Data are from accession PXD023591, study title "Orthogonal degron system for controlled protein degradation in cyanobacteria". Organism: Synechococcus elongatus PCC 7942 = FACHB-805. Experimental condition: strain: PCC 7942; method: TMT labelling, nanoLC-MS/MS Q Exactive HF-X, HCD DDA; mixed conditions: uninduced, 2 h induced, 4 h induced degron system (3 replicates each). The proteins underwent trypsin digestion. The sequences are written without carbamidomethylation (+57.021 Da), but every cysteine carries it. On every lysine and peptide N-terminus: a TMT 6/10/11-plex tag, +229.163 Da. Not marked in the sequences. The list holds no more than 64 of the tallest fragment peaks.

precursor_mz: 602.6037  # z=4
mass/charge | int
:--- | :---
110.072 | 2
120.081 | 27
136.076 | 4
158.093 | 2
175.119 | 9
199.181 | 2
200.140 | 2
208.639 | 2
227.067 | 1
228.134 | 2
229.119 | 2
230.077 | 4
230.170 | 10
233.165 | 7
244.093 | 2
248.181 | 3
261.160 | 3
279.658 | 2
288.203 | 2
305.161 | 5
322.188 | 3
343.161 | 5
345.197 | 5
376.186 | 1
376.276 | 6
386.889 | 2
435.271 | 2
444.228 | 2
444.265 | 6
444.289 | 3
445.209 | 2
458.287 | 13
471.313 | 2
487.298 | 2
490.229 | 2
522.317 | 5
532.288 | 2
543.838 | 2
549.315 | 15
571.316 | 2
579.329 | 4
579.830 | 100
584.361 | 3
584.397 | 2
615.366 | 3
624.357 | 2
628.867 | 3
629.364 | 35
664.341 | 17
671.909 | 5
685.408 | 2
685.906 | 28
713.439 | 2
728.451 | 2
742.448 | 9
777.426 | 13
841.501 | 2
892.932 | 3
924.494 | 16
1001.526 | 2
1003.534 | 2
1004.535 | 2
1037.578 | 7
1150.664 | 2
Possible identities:
1. DVNKQDVLLFIDNIFR [very strong, 99%]
PTMs: only the fixed ones | Matched intensity: 82% | Cleavages seen: 14 of 15 | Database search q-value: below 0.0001 | From protein: ATP synthase subunit beta (atpD, Q31KS4) | Location: 252-267 | Measured neutral mass: 2406.386 Da | Order not fixed by the main ion series: N3-K4
Explained peaks:
* 120.081 = immonium F
* 158.093 = y1-NH3+
* 175.119 = y1+
* 200.140 = int NI-CO
* 228.134 = int NI
* 229.119 = int ID
* 230.077 = int DN
* 230.170 = intact tag
* 233.165 = int LF-CO
* 244.093 = int QD
* 261.160 = int LF
* 305.161 = y2-NH3+
* 322.188 = y2+
* 343.161 = int QDV
* 345.197 = b1+
* 376.186 = int FID
* 435.271 = y3+
* 444.265 = b2+
* 458.287 = b4++
* 490.229 = int FIDN
* 522.317 = b5++
* 532.288 = y4-NH3+
* 549.315 = y4+
* 571.316 = b6-NH3++
* 579.830 = b6++
* 629.364 = b7++
* 664.341 = y5+
* 685.906 = b8++
* 742.448 = b9++
* 777.426 = y6+
* 924.494 = y7+
* 1037.578 = y8+
* 1150.664 = y9+